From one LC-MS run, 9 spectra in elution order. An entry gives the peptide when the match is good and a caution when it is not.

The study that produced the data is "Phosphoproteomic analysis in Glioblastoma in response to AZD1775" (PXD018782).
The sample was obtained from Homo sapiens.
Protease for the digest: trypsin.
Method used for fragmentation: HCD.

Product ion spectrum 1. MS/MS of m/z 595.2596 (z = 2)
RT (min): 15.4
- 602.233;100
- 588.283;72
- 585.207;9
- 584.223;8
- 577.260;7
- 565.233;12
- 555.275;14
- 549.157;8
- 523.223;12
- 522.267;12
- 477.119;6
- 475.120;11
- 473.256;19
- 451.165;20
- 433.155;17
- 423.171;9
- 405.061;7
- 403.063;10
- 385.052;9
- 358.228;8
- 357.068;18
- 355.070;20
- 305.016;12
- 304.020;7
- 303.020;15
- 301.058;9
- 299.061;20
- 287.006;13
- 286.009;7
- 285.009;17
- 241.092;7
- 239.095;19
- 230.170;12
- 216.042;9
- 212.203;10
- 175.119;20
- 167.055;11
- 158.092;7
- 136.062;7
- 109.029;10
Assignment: (tmt)-QDDPSY(ph)R (prob. 95%)
Mods: a TMT 6/10/11-plex tag on the N-terminus and phosphorylation on Y6; Protein: Catenin beta-1 (CTNNB1, P35222); Location: 711-717; Organism: Homo sapiens; Measured neutral mass: 1188.505 Da
Fragment matches:
| m/z | ion |
|---|---|
| 158.092 | y1-NH3 |
| 175.119 | y1 |
| 216.042 | imm. Y(ph) |
| 230.170 | intact tag |
| 358.228 | b1 |
| 473.256 | b2 |
| 584.223 | y4-H2O |
| 585.207 | y4-NH3 |
| 588.283 | b3 |
| 602.233 | y4 |

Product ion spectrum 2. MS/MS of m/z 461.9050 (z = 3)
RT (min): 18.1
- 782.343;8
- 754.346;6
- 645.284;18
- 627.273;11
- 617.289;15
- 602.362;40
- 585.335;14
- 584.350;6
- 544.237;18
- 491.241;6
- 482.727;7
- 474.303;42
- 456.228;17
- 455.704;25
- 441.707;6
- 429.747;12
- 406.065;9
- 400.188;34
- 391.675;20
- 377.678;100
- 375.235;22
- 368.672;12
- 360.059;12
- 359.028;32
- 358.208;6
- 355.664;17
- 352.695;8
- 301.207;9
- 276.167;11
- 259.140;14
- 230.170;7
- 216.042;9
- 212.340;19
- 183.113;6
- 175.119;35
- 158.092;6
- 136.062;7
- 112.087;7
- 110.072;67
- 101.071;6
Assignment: (tmt)-AY(ph)THQVVTR (prob. 99%)
Mods: a TMT 6/10/11-plex tag on the N-terminus and phosphorylation on Y2; Protein: Cyclin-dependent kinase 7 (CDK7, P50613); Location: 168-176; Organism: Homo sapiens; Measured neutral mass: 1382.693 Da
Fragment matches:
| m/z | ion |
|---|---|
| 101.071 | imm. Q |
| 110.072 | imm. H |
| 112.087 | imm. R-NH3 |
| 158.092 | y1-NH3 |
| 175.119 | y1 |
| 216.042 | imm. Y(ph) |
| 230.170 | intact tag |
| 259.140 | y2-NH3 |
| 276.167 | y2 |
| 301.207 | b1 |
| 358.208 | y3-NH3 |
| 375.235 | y3 |
| 391.675 | b4²⁺ |
| 455.704 | b5²⁺ |
| 456.228 | prec-NH3³⁺ |
| 474.303 | y4 |
| 544.237 | b2 |
| 584.350 | y5-H2O |
| 585.335 | y5-NH3 |
| 602.362 | y5 |
| 617.289 | a3 |
| 627.273 | b3-H2O |
| 645.284 | b3 |
| 754.346 | a4 |
| 782.343 | b4 |

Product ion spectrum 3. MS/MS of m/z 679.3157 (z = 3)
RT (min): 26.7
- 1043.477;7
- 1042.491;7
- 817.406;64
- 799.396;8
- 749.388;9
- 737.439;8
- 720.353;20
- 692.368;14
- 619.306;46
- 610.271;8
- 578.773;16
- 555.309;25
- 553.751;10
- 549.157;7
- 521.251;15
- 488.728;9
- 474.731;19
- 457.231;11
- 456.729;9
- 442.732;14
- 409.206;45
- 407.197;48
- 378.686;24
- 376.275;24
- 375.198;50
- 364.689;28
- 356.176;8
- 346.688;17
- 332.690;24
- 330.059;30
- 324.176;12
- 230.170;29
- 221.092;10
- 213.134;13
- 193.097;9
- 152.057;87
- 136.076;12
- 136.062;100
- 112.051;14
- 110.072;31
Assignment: (tmt)-M(ox)QNHGYENPTY(ph)K(tmt) (prob. 99%)
Mods: a TMT 6/10/11-plex tag on the N-terminus, oxidation on M1, phosphorylation on Y11 and a TMT 6/10/11-plex tag on K12; Protein: Amyloid beta precursor like protein 2 (APLP2, Q06481); Location: 745-756; Organism: Homo sapiens; Measured neutral mass: 2034.925 Da
Fragment matches:
| m/z | ion |
|---|---|
| 110.072 | imm. H |
| 136.076 | imm. Y |
| 230.170 | intact tag |
| 376.275 | y1 |
| 378.686 | b4²⁺ |
| 407.197 | b5²⁺ |
| 409.206 | y4²⁺ |
| 488.728 | b6²⁺ |
| 555.309 | b3-CH4SO |
| 610.271 | b8²⁺ |
| 619.306 | b3 |
| 692.368 | b4-CH4SO |
| 720.353 | y3 |
| 749.388 | b5-CH4SO |
| 799.396 | y4-H2O |
| 817.406 | y4 |

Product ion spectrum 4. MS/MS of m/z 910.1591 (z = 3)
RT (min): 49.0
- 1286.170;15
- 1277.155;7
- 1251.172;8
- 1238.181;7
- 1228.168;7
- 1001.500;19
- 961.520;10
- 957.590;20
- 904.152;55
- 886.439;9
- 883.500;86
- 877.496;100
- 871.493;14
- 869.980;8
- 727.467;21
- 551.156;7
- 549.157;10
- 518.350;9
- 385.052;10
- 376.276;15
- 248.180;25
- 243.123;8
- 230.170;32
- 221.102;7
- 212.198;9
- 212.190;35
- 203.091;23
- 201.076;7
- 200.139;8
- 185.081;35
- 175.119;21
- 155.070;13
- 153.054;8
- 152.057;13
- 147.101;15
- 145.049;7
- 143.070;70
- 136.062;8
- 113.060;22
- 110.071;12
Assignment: (tmt)-LRLDTASSNGY(ph)QRPGSVVAAK(tmt) (prob. 55%)
Measured neutral mass: 2727.455 Da
Fragment matches:
| m/z | ion |
|---|---|
| 230.170 | intact tag |
| 376.276 | y1 |
| 518.350 | y3 |
| 727.467 | b4 |
| 877.496 | prec-H3PO4³⁺ |
| 886.439 | b13²⁺ |
| 904.152 | prec-H2O³⁺ |
| 957.590 | y8 |
| 1001.500 | y17²⁺ |

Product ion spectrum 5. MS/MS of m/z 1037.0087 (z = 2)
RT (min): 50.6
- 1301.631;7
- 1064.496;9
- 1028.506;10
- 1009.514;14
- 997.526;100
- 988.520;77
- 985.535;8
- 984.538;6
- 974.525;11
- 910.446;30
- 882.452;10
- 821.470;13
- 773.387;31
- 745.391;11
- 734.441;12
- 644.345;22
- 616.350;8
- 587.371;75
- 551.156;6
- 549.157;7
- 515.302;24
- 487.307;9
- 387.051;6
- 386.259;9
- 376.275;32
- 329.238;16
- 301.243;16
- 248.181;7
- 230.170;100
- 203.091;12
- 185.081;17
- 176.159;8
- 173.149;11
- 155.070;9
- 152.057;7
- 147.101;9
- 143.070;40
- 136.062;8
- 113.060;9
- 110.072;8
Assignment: (tmt)-VGEEEHVY(ph)SFPNK(tmt) (prob. 99%)
Mods: a TMT 6/10/11-plex tag on the N-terminus, phosphorylation on Y8 and a TMT 6/10/11-plex tag on K13; Protein: Paxillin (PXN, P49023); Location: 111-123; Organism: Homo sapiens; Measured neutral mass: 2072.003 Da
Fragment matches:
| m/z | ion |
|---|---|
| 110.072 | imm. H |
| 230.170 | intact tag |
| 301.243 | a1 |
| 329.238 | b1 |
| 376.275 | y1 |
| 386.259 | b2 |
| 487.307 | a3 |
| 515.302 | b3 |
| 587.371 | y3 |
| 616.350 | a4 |
| 644.345 | b4 |
| 734.441 | y4 |
| 745.391 | a5 |
| 773.387 | b5 |
| 821.470 | y5 |
| 882.452 | a6 |
| 910.446 | b6 |
| 1009.514 | b7 |
| 1064.496 | y6 |

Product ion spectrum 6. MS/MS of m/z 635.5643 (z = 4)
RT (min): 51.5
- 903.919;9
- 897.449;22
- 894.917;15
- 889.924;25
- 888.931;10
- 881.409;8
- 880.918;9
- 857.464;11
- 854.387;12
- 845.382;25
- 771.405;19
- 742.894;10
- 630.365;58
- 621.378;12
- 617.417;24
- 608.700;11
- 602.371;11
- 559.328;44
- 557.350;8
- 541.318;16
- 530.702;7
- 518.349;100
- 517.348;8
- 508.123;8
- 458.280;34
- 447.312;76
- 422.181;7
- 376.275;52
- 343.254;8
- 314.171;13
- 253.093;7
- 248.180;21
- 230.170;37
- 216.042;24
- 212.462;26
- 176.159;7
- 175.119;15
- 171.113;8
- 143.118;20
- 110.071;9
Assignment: (tmt)-LDTASS(ph)NGY(ph)QRPGSVVAAK(tmt) (prob. 65%) or (tmt)-LDTAS(ph)SNGY(ph)QRPGSVVAAK(tmt) (prob. 30%)
Positional isomers that this scan does not fully resolve.
Protein: Rho GTPase-activating protein 42 (ARHGAP42, A6NI28); Location: 784-802; Organism: Homo sapiens; Measured neutral mass: 2538.228 Da
Fragment matches under the best match:
| m/z | ion |
|---|---|
| 143.118 | int(VA-CO) |
| 171.113 | int(VA) |
| 216.042 | imm. Y(ph) |
| 230.170 | intact tag |
| 343.254 | b1 |
| 376.275 | y1 |
| 447.312 | y2 |
| 458.280 | b2 |
| 518.349 | y3 |
| 541.318 | b3-H2O |
| 557.350 | y9²⁺ |
| 559.328 | b3 |
| 602.371 | a4 |
| 617.417 | y4 |
| 621.378 | y10²⁺ |
| 630.365 | b4 |
| 742.894 | y11²⁺ |
| 771.405 | y12²⁺ |

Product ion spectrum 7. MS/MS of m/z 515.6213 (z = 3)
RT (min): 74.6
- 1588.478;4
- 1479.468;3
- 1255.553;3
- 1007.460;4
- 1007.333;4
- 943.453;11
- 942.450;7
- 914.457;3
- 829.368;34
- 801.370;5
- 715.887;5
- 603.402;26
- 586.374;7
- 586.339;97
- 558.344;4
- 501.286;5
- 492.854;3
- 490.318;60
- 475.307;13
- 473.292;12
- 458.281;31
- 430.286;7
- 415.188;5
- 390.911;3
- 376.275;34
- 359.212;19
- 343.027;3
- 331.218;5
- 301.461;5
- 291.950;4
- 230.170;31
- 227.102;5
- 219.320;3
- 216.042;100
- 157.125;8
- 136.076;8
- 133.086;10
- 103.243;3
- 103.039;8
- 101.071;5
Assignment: (tmt)-EVQY(ph)LLNK(tmt) (prob. 99%)
Mods: a TMT 6/10/11-plex tag on the N-terminus, phosphorylation on Y4 and a TMT 6/10/11-plex tag on K8; Protein: Hypoxia up-regulated protein 1 (HYOU1, Q9Y4L1); Location: 901-908; Organism: Homo sapiens; Measured neutral mass: 1543.842 Da
Fragment matches:
| m/z | ion |
|---|---|
| 101.071 | imm. Q |
| 136.076 | imm. Y |
| 216.042 | imm. Y(ph) |
| 230.170 | intact tag |
| 331.218 | a1 |
| 359.212 | b1 |
| 376.275 | y1 |
| 430.286 | a2 |
| 458.281 | b2 |
| 473.292 | y2-NH3 |
| 490.318 | y2 |
| 558.344 | a3 |
| 586.339 | b3 |
| 586.374 | y3-NH3 |
| 603.402 | y3 |
| 801.370 | a4 |
| 829.368 | b4 |
| 914.457 | a5 |
| 942.450 | b5 |

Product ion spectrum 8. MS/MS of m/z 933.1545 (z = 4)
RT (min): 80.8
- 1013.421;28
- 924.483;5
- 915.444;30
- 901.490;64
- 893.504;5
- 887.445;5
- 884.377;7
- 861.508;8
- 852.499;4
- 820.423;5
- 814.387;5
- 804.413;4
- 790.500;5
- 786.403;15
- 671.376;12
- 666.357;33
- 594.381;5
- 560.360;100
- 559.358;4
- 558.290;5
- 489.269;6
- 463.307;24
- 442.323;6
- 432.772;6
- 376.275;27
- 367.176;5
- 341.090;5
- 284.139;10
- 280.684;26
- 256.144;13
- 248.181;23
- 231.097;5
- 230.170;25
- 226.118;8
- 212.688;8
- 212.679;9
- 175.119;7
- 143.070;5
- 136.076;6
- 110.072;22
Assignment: (tmt)-MQS(ph)LDEPWTEEEGDGSDHPYY(ph)NSIPSK(tmt) (prob. 40%) or (tmt)-MQS(ph)LDEPWTEEEGDGSDHPY(ph)YNSIPSK(tmt) (prob. 40%)
Positional isomers that this scan does not fully resolve.
Protein: SHC-transforming protein 3 (SHC3, Q92529); Location: 322-348; Organism: Homo sapiens; Measured neutral mass: 3728.589 Da
Fragment matches under the best match:
| m/z | ion |
|---|---|
| 110.072 | imm. H |
| 136.076 | imm. Y |
| 230.170 | intact tag |
| 231.097 | int(TE) |
| 256.144 | int(PW-CO) |
| 280.684 | y3²⁺ |
| 284.139 | int(PW) |
| 376.275 | y1 |
| 463.307 | y2 |
| 489.269 | b2 |
| 558.290 | b3-H3PO4 |
| 560.360 | y3 |
| 671.376 | b4-H3PO4 |
| 786.403 | b5-H3PO4 |
| 884.377 | b5 |
| 915.444 | b6-H3PO4 |
| 1013.421 | b6 |

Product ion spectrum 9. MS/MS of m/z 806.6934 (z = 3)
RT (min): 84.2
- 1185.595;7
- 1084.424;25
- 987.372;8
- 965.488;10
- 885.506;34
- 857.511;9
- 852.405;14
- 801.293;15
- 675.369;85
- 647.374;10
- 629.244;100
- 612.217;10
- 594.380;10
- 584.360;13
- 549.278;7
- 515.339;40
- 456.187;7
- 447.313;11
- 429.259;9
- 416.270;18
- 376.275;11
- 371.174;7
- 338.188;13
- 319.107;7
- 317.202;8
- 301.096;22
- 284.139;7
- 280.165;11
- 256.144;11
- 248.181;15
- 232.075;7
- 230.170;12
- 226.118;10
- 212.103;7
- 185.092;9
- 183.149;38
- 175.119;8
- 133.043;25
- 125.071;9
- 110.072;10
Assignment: (tmt)-SVVC(cam)PIC(cam)ASMPWGDPNY(ph)R (prob. 99%)
Mods: a TMT 6/10/11-plex tag on the N-terminus, carbamidomethylation on C4, carbamidomethylation on C7 and phosphorylation on Y17; Protein: E3 ubiquitin-protein ligase RNF114 (RNF114, Q9Y508); Location: 170-187; Organism: Homo sapiens; Measured neutral mass: 2417.058 Da
Fragment matches:
| m/z | ion |
|---|---|
| 133.043 | imm. C(cam) |
| 175.119 | y1 |
| 212.103 | int(PN) |
| 230.170 | intact tag |
| 232.075 | int(C(cam)A) |
| 256.144 | int(PW-CO) |
| 284.139 | int(PW) |
| 301.096 | int(C(cam)AS-H2O) |
| 317.202 | b1 |
| 319.107 | int(C(cam)AS) |
| 371.174 | int(C(cam)PI) |
| 416.270 | b2 |
| 456.187 | int(PWGD) |
| 515.339 | b3 |
| 612.217 | y4-NH3 |
| 629.244 | y4 |
| 647.374 | a4 |
| 675.369 | b4 |
| 801.293 | y6 |
| 857.511 | a6 |
| 885.506 | b6 |
| 987.372 | y7 |
| 1084.424 | y8 |
| 1185.595 | b9-H2O |